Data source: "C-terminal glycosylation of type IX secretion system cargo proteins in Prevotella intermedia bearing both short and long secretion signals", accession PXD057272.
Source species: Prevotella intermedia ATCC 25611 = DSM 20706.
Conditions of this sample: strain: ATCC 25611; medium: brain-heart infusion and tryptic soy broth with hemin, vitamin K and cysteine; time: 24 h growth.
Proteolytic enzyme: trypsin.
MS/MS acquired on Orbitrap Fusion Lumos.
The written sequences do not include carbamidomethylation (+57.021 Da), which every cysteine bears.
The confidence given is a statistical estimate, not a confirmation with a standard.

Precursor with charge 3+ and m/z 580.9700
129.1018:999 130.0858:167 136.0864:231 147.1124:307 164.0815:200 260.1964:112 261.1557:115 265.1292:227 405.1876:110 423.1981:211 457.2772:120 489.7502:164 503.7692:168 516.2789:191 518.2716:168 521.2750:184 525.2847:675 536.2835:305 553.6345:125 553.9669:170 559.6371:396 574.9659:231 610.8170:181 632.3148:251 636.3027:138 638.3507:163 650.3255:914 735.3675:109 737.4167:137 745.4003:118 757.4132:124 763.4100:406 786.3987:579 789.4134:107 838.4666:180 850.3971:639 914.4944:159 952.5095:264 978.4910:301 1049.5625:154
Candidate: [Delta:H(2)C(2)]-HTGTLNIKDVDM[Oxidation]NIK - 0.85; none of these - 0.15
Modified residues: an acetaldehyde adduct on the N-terminus and oxidation on M12 | Theoretical neutral mass: 1739.8876 Da | Precursor mass error: +0.3 ppm | Explained intensity: 79% | Stretches of unproven order: G3-T4, M12-N13
Peak annotations: 147.1124 (y1), 260.1964 (y2), 521.2750 (y4), 636.3027 (y5), 735.3675 (y6), 850.3971 (y7), 978.4910 (y8), 489.7502 (y8++), 789.4134 (y14++), 164.0815 (b1), 265.1292 (b2), 423.1981 (b4), 536.2835 (b5), 650.3255 (b6), 763.4100 (b7), 503.7692 (b9++), 610.8170 (b11++), 129.1018 (y1-H2O), 130.0858 (y1-NH3), 457.2772 (y4-CH4SO), 786.3987 (y7-CH4SO), 914.4944 (y8-CH4SO), 757.4132 (y14-CH4SO++), 405.1876 (b4-H2O), 518.2716 (b5-H2O), 632.3148 (b6-H2O), 745.4003 (b7-H2O), 136.0864 (a1), 559.6371 (parent-CH4SO+++), 574.9659 (parent-H2O+++)